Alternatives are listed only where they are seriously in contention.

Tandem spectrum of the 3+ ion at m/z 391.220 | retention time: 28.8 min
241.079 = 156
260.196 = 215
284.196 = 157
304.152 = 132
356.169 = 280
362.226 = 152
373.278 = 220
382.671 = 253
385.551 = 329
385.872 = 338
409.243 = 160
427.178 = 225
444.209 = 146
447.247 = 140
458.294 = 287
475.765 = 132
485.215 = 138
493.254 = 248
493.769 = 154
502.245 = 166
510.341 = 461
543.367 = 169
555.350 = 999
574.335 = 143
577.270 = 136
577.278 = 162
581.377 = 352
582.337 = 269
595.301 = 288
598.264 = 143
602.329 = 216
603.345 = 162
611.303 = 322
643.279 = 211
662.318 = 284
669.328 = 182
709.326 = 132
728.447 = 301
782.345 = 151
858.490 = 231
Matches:
  KGEEFAHIIK (99%)
PTMs: none
Chemical formula: C54H86N14O15
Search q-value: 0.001
Measured neutral mass: 1170.638 Da
Stretches of unproven order: K1-G2, I9-K10
Fragment matches: 260.196 -> y2, 373.278 -> y3, 427.178 -> b4-17, 444.209 -> b4, 485.215 -> int(EFAH), 493.769 -> y8^2, 510.341 -> y4, 581.377 -> y5, 662.318 -> b6, 728.447 -> y6, 782.345 -> b7-17

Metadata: Sample origin: Phocaeicola dorei CL02T00C15. Experimental condition: strain: CL02T00C15; medium: SAB+ broth. Proteins were digested with trypsin. MS used: timsTOF Pro.